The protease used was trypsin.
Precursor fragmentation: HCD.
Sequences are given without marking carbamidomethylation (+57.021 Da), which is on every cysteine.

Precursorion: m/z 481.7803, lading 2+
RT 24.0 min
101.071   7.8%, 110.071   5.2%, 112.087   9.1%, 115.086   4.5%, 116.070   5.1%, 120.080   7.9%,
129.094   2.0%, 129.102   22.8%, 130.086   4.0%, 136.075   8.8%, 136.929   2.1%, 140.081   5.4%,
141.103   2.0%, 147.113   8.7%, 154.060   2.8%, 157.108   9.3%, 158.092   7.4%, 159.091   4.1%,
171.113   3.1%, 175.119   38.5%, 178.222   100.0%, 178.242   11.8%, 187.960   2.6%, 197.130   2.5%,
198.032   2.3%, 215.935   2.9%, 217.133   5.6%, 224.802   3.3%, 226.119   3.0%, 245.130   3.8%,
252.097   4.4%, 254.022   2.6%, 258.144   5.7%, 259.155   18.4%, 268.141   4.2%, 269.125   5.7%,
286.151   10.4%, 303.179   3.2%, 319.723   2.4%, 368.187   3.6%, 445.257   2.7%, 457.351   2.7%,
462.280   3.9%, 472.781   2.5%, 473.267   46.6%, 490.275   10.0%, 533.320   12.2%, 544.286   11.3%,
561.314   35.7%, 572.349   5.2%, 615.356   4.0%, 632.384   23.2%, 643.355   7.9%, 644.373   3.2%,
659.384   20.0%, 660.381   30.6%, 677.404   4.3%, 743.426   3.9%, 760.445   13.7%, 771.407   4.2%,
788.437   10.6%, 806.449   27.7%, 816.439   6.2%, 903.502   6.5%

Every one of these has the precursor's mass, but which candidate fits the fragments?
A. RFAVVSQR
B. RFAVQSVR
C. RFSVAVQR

RFSVAVQR, candidate C.

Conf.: 99%
What each peak is: 175.119 y1 +R, 303.179 y2 +Q, 572.349 y5 +VAV, 659.384 y6 +S, 806.449 y7 +F, 490.275 b4, 561.314 b5 +A, 660.381 b6 +V, 788.437 b7 +Q, 157.108 y1-H2O, 158.092 y1-NH3, 286.151 y2-NH3, 544.286 b5-NH3, 643.355 b6-NH3, 771.407 b7-NH3, 462.280 a4, 533.320 a5, 632.384 a6, 760.445 a7, 473.267 parent-NH3²⁺, 171.113 int(VA), 258.144 int(SVA), 101.071 imm Q, 112.087 imm R-NH3, 120.080 imm F